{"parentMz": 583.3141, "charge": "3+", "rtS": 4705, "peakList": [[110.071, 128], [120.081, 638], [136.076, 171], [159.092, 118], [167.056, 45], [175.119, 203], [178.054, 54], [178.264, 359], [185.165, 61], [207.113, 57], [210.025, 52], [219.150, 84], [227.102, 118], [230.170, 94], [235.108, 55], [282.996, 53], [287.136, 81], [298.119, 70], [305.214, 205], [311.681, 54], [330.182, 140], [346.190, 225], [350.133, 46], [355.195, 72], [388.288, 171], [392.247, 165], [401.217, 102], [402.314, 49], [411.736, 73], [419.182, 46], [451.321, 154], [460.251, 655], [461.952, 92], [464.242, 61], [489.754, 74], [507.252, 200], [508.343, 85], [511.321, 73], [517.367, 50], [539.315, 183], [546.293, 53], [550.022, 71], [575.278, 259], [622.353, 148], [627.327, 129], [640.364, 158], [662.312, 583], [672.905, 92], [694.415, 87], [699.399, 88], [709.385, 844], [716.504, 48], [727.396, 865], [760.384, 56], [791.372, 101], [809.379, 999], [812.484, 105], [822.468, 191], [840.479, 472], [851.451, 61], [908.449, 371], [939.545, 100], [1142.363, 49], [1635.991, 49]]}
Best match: (+304.21)-SFTSLVFSN(+0.98)GVER [firm]
Molecular formula: C72[13C]7H123N17[15N]2O25
Precursor error: +5.2 ppm
Backbone bonds with an ion: 10 of 12
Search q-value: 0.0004
Taxon: Mus musculus
Assigned peaks: 120.081: immonium F | 175.119: y1 | 207.113: FS-CO internal | 235.108: FS internal | 287.136: y2-NH3 | 305.214: whole tag | 350.133: FSN(+0.98) internal | 392.247: b1 | 460.251: y4 | 511.321: a2 | 539.315: b2 | 575.278: y5 | 622.353: b3-H2O | 640.364: b3 | 662.312: y6 | 699.399: a4 | 709.385: b4-H2O | 727.396: b4 | 791.372: y7-H2O | 809.379: y7 | 812.484: a5 | 822.468: b5-H2O | 840.479: b5 | 908.449: y8 | 939.545: b6

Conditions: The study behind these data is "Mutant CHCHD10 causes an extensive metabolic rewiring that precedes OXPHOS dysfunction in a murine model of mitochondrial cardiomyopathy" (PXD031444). In terms of species, the sample is from Mus musculus. Conditions of this sample: material: heart. Cleavage enzyme: trypsin. Acquired on Orbitrap Fusion Lumos with HCD.